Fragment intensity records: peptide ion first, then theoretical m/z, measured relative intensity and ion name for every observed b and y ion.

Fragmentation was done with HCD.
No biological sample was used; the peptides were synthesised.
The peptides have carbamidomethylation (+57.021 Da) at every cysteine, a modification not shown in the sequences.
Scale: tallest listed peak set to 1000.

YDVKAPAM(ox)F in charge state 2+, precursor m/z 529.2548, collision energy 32
mz 166.0863 | int 1000 | label y1
mz 279.0975 | int 550 | label b2
mz 313.1216 | int 254 | label y2
mz 337.6790 | int 83 | label b6++
mz 373.1976 | int 85 | label b7++
mz 378.1660 | int 79 | label b3
mz 384.1588 | int 39 | label y3
mz 446.7153 | int 108 | label b8++
mz 481.2115 | int 512 | label y4
mz 506.2609 | int 103 | label b4
mz 552.2487 | int 270 | label y5
mz 577.2980 | int 242 | label b5
mz 674.3508 | int 46 | label b6
mz 680.3436 | int 284 | label y6
mz 745.3879 | int 872 | label b7
mz 779.4120 | int 312 | label y7
mz 892.4233 | int 226 | label b8
mz 894.4390 | int 218 | label y8

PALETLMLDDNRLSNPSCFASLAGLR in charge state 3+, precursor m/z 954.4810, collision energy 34
mz 169.0972 | int 963 | label b2
mz 175.1190 | int 431 | label y1
mz 282.1812 | int 431 | label b3
mz 288.2030 | int 68 | label y2
mz 411.2238 | int 221 | label b4
mz 512.2715 | int 125 | label b5
mz 625.3555 | int 87 | label b6
mz 687.4148 | int 68 | label y7
mz 834.4832 | int 116 | label y8
mz 881.9545 | int 1000 | label y16++
mz 939.4680 | int 429 | label y17++
mz 996.9814 | int 258 | label y18++
mz 1053.5234 | int 388 | label y19++
mz 1119.0437 | int 613 | label y20++
mz 1175.5857 | int 334 | label y21++
mz 1178.5986 | int 234 | label y11
mz 1226.1096 | int 495 | label y22++
mz 1290.6309 | int 408 | label y23++
mz 1292.6416 | int 146 | label y12
mz 1347.1729 | int 247 | label y24++
mz 1382.6915 | int 185 | label y25++

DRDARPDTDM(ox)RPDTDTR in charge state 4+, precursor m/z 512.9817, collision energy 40
mz 175.1190 | int 135 | label y1
mz 272.1353 | int 43 | label b2
mz 276.1666 | int 1000 | label y2
mz 307.6539 | int 75 | label b5++
mz 352.6641 | int 24 | label y6++
mz 356.1803 | int 52 | label b6++
mz 387.1623 | int 273 | label b3
mz 391.1936 | int 33 | label y3
mz 413.6937 | int 263 | label b7++
mz 458.1994 | int 61 | label b4
mz 464.2176 | int 133 | label b8++
mz 492.2412 | int 128 | label y4
mz 504.2324 | int 80 | label y8++
mz 521.7311 | int 456 | label b9++
mz 591.9200 | int 99 | label b15+++
mz 607.2682 | int 37 | label y5
mz 704.3210 | int 139 | label y6
mz 718.3095 | int 27 | label y12++

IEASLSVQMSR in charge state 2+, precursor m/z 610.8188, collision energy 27
mz 175.1190 | int 36 | label y1
mz 243.1339 | int 710 | label b2
mz 262.1510 | int 54 | label y2
mz 314.1711 | int 193 | label b3
mz 393.1915 | int 92 | label y3
mz 401.2031 | int 102 | label b4
mz 410.7209 | int 23 | label y7++
mz 454.2369 | int 9 | label y8++
mz 489.7555 | int 28 | label y9++
mz 514.2871 | int 40 | label b5
mz 521.2501 | int 176 | label y4
mz 554.2768 | int 17 | label y10++
mz 601.3192 | int 19 | label b6
mz 620.3185 | int 158 | label y5
mz 707.3505 | int 655 | label y6
mz 820.4346 | int 242 | label y7
mz 907.4666 | int 409 | label y8
mz 978.5037 | int 1000 | label y9
mz 1107.5463 | int 175 | label y10

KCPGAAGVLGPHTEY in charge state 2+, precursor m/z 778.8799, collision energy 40
mz 182.0812 | int 120 | label y1
mz 289.1329 | int 1000 | label b2
mz 412.1714 | int 57 | label y3
mz 549.2303 | int 352 | label y4
mz 585.2814 | int 100 | label b6
mz 642.3028 | int 91 | label b7
mz 646.2831 | int 468 | label y5
mz 703.3046 | int 424 | label y6
mz 741.3712 | int 79 | label b8
mz 816.3887 | int 288 | label y7
mz 911.4767 | int 70 | label b10
mz 915.4570 | int 74 | label y8
mz 972.4785 | int 191 | label y9
mz 1043.5156 | int 155 | label y10
mz 1114.5527 | int 52 | label y11
mz 1171.5742 | int 86 | label y12
mz 1268.6270 | int 214 | label y13

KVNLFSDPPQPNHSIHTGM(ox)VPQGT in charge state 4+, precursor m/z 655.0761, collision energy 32
mz 120.0655 | int 367 | label y1
mz 177.0870 | int 270 | label y2
mz 228.1707 | int 52 | label b2
mz 301.6867 | int 10 | label b5++
mz 305.1456 | int 21 | label y3
mz 342.2136 | int 47 | label b3
mz 345.2027 | int 8 | label b6++
mz 402.1983 | int 137 | label y4
mz 402.7162 | int 24 | label b7++
mz 451.2425 | int 130 | label b8++
mz 455.2976 | int 148 | label b4
mz 499.7689 | int 24 | label b9++
mz 501.2667 | int 6 | label y5
mz 563.7982 | int 9 | label b10++
mz 572.2768 | int 20 | label y11++
mz 572.9423 | int 10 | label y16+++
mz 602.3661 | int 96 | label b5
mz 604.6444 | int 13 | label b16+++
mz 638.3270 | int 17 | label b17+++
mz 640.8062 | int 8 | label y12++
mz 648.3021 | int 40 | label y6
mz 689.3981 | int 46 | label b6
mz 697.8277 | int 47 | label y13++
mz 706.3459 | int 307 | label b19+++
mz 739.3688 | int 149 | label b20+++
mz 746.3541 | int 14 | label y14++
mz 771.7197 | int 15 | label b21+++
mz 781.3915 | int 11 | label b14++
mz 804.4250 | int 1000 | label b7
mz 810.3834 | int 11 | label y15++
mz 814.4059 | int 24 | label b22+++
mz 901.4778 | int 74 | label b8
mz 906.4630 | int 29 | label b16++
mz 998.5306 | int 10 | label b9
mz 1059.0153 | int 30 | label b19++
mz 1108.5494 | int 38 | label b20++
mz 1126.5891 | int 38 | label b10

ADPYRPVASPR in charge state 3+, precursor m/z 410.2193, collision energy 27
mz 136.5895 | int 1 | label y2++
mz 175.1190 | int 14 | label y1
mz 180.1055 | int 3 | label y3++
mz 187.0713 | int 94 | label b2
mz 215.6241 | int 1 | label y4++
mz 272.1717 | int 12 | label y2
mz 284.1241 | int 1 | label b3
mz 313.6847 | int 8 | label y6++
mz 359.2037 | int 17 | label y3
mz 391.7352 | int 40 | label y7++
mz 430.2408 | int 30 | label y4
mz 473.2669 | int 300 | label y8++
mz 521.7933 | int 1000 | label y9++
mz 529.3093 | int 5 | label y5
mz 579.3067 | int 27 | label y10++
mz 603.2885 | int 2 | label b5
mz 626.3621 | int 43 | label y6

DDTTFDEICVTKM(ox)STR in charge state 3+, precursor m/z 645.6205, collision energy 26
mz 231.0612 | int 278 | label b2
mz 332.1089 | int 106 | label b3
mz 363.1987 | int 20 | label y3
mz 419.7262 | int 14 | label y7++
mz 433.1565 | int 20 | label b4
mz 499.7415 | int 64 | label y8++
mz 510.2341 | int 21 | label y4
mz 556.2836 | int 118 | label y9++
mz 620.8049 | int 144 | label y10++
mz 678.3183 | int 517 | label y11++
mz 739.3767 | int 59 | label y6
mz 751.8525 | int 1000 | label y12++
mz 802.3763 | int 620 | label y13++
mz 838.4451 | int 16 | label y7
mz 852.9002 | int 410 | label y14++
mz 998.4758 | int 55 | label y8

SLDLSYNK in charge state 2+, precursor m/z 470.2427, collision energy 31
mz 147.1128 | int 56 | label y1
mz 201.1234 | int 458 | label b2
mz 261.1557 | int 290 | label y2
mz 316.1503 | int 342 | label b3
mz 424.2191 | int 161 | label y3
mz 426.7267 | int 6 | label y7++
mz 429.2344 | int 7 | label b4
mz 511.2511 | int 337 | label y4
mz 624.3351 | int 269 | label y5
mz 739.3621 | int 1000 | label y6
mz 852.4462 | int 22 | label y7

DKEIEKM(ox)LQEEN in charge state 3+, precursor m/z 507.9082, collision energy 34
mz 133.0608 | int 1000 | label y1
mz 244.1292 | int 119 | label b2
mz 262.1034 | int 18 | label y2
mz 373.1718 | int 134 | label b3
mz 391.1460 | int 7 | label y3
mz 445.7180 | int 35 | label b7++
mz 486.2558 | int 86 | label b4
mz 566.2894 | int 44 | label b9++
mz 615.2985 | int 61 | label b5
mz 630.8107 | int 44 | label b10++
mz 743.3934 | int 43 | label b6
mz 890.4288 | int 13 | label b7

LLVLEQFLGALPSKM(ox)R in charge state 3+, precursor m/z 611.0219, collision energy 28
mz 175.1190 | int 11 | label y1
mz 227.1754 | int 594 | label b2
mz 317.6707 | int 29 | label y5++
mz 322.1544 | int 8 | label y2
mz 326.2438 | int 199 | label b3
mz 374.2127 | int 7 | label y6++
mz 438.2420 | int 26 | label y8++
mz 439.3279 | int 21 | label b4
mz 450.2493 | int 4 | label y3
mz 494.7841 | int 27 | label y9++
mz 537.2814 | int 6 | label y4
mz 568.3182 | int 72 | label y10++
mz 632.3475 | int 154 | label y11++
mz 634.3341 | int 152 | label y5
mz 696.8688 | int 407 | label y12++
mz 747.4182 | int 35 | label y6
mz 753.4109 | int 695 | label y13++
mz 802.9451 | int 1000 | label y14++
mz 818.4553 | int 22 | label y7
mz 843.4974 | int 9 | label b7
mz 859.4871 | int 116 | label y15++
mz 875.4767 | int 93 | label y8
mz 988.5608 | int 32 | label y9
mz 1084.6401 | int 5 | label b10
mz 1135.6293 | int 19 | label y10

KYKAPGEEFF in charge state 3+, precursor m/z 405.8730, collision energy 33
mz 166.0863 | int 1000 | label y1
mz 292.1656 | int 78 | label b2
mz 313.1547 | int 19 | label y2
mz 323.1896 | int 20 | label b6++
mz 387.7109 | int 78 | label b7++
mz 420.2605 | int 33 | label b3
mz 452.2322 | int 111 | label b8++
mz 491.2976 | int 72 | label b4
mz 525.7664 | int 16 | label b9++
mz 645.3719 | int 25 | label b6
mz 774.4145 | int 99 | label b7
mz 903.4570 | int 130 | label b8